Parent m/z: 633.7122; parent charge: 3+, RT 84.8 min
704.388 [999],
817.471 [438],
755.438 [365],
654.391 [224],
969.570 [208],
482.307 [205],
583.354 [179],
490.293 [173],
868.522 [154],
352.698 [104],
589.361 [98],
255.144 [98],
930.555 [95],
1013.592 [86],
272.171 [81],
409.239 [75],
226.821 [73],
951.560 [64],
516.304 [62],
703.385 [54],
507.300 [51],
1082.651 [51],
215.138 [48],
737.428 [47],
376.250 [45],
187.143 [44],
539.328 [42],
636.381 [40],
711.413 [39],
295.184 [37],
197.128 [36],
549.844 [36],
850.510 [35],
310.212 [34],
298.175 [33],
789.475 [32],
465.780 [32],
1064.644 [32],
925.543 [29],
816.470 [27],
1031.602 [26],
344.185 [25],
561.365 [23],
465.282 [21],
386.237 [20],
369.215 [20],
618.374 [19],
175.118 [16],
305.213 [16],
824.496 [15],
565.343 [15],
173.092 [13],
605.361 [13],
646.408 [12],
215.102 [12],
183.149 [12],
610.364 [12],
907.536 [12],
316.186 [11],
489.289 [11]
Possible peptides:
1. [TMTpro]-ANVDILTLTATPIPR (99%)
Modified residues: a TMTpro tag on the N-terminus | Chemical formula: C79[13C]7H148N20[15N]2O25 | Calculated monoisotopic mass: 1898.1162 Da | Bond coverage: 13 of 14 | Precursor neutral mass: 1898.115 Da | Residues the ladder does not order: P12-I13
Peak assignments: 704.388 b4; 817.471 b5; 755.438 y7; 654.391 y6; 969.570 y9; 482.307 y4; 583.354 y5; 490.293 b2; 868.522 y8; 589.361 b3; 255.144 y2-NH3; 930.555 b6; 1013.592 b7-H2O; 272.171 y2; 951.560 y9-H2O; 1082.651 y10; 215.138 internal LT; 737.428 y7-H2O; 376.250 b1; 187.143 internal LT-CO; 636.381 y6-H2O; 197.128 internal LT-H2O; 850.510 y8-H2O; 298.175 internal TLT-H2O; 789.475 a5; 1064.644 y10-H2O; 1031.602 b7; 561.365 a3; 465.282 y4-NH3; 369.215 y7-H2O++; 175.118 y1; 305.213 intact tag; 565.343 y5-H2O; 173.092 internal TA; 215.102 internal VD; 316.186 internal TLT

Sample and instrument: Digested with trypsin. The peptides were measured on Orbitrap Fusion Lumos.